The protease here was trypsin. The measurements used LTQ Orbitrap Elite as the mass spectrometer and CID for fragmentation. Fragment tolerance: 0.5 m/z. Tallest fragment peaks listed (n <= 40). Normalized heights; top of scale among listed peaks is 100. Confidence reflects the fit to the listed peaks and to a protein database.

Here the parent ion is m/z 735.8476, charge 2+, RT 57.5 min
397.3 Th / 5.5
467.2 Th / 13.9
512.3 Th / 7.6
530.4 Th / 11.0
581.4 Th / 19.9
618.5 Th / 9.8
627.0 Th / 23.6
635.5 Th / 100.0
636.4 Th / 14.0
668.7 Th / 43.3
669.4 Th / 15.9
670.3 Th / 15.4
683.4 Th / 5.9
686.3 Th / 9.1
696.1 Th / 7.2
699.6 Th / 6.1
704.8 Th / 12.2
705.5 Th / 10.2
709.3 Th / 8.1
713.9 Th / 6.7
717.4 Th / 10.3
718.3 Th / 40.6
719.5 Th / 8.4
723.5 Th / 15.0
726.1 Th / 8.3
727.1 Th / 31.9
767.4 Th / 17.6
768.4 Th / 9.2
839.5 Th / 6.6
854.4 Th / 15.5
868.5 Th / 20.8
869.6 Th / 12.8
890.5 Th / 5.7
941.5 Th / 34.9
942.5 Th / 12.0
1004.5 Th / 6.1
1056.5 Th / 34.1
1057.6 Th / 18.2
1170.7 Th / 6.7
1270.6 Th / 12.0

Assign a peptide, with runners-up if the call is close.
SLTLDSSWNYER (confidence 0.99)

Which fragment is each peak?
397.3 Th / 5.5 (b4-H2O)
467.2 Th / 13.9 (y3)
512.3 Th / 7.6 (b5-H2O)
530.4 Th / 11.0 (b5)
581.4 Th / 19.9 (y4)
618.5 Th / 9.8 (?)
627.0 Th / 23.6 (y10-H2O(2+))
635.5 Th / 100.0 (?)
636.4 Th / 14.0 (?)
668.7 Th / 43.3 (?)
669.4 Th / 15.9 (?)
670.3 Th / 15.4 (?)
683.4 Th / 5.9 (y11-H2O(2+))
686.3 Th / 9.1 (b7-H2O)
696.1 Th / 7.2 (?)
699.6 Th / 6.1 (?)
704.8 Th / 12.2 (?)
705.5 Th / 10.2 (?)
709.3 Th / 8.1 (?)
713.9 Th / 6.7 (?)
717.4 Th / 10.3 (?)
718.3 Th / 40.6 (?)
719.5 Th / 8.4 (?)
723.5 Th / 15.0 (?)
726.1 Th / 8.3 (?)
727.1 Th / 31.9 (prec-H2O(2+))
767.4 Th / 17.6 (y5)
768.4 Th / 9.2 (y5+i)
839.5 Th / 6.6 (?)
854.4 Th / 15.5 (y6)
868.5 Th / 20.8 (?)
869.6 Th / 12.8 (?)
890.5 Th / 5.7 (b8)
941.5 Th / 34.9 (y7)
942.5 Th / 12.0 (y7+i)
1004.5 Th / 6.1 (b9)
1056.5 Th / 34.1 (y8)
1057.6 Th / 18.2 (y8+i)
1170.7 Th / 6.7 (?)
1270.6 Th / 12.0 (y10)

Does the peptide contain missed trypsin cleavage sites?
It has none.

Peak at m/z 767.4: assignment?
m/z 767.4, ion y5, the last 5 residues (WNYER), charge 1+.